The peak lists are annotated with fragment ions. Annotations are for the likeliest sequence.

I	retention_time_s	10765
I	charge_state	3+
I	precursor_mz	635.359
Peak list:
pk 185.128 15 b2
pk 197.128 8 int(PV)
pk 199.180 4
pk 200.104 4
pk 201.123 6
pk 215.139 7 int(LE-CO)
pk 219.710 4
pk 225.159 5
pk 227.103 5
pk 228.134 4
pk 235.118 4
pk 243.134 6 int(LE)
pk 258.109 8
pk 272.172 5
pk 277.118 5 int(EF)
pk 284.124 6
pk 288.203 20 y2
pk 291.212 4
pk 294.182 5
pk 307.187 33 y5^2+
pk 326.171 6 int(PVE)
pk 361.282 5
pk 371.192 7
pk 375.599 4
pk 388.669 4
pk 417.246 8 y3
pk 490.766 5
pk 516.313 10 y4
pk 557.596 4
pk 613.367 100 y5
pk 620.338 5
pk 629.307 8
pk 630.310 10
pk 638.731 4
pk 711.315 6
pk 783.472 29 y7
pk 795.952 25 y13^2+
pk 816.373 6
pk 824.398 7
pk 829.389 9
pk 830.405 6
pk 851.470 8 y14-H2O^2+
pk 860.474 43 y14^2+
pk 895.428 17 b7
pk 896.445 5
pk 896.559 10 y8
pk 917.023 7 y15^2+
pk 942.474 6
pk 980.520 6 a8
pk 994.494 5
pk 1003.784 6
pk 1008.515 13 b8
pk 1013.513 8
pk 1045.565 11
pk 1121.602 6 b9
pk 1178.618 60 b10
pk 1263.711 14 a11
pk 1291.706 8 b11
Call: ALEFYRDLLGLPVELR
Match confidence: high
Could also be: n/a
Modified residues: none
Intensity explained: 71%
Cleavages seen: 11 of 15
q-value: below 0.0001
Protein match: Pyridoxal phosphate biosynthetic protein PdxA (pdxA, Q8KEU1)
Species: Chlorobaculum tepidum
Precursor neutral mass: 1903.055 Da

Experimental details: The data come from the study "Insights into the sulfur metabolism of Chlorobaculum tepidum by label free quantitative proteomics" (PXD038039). Source organism: Chlorobaculum tepidum TLS. Recorded for this sample: material: whole cell lysate; time: 40 hours post incubation. Digestion enzyme: trypsin. Ion dissociation was performed by HCD.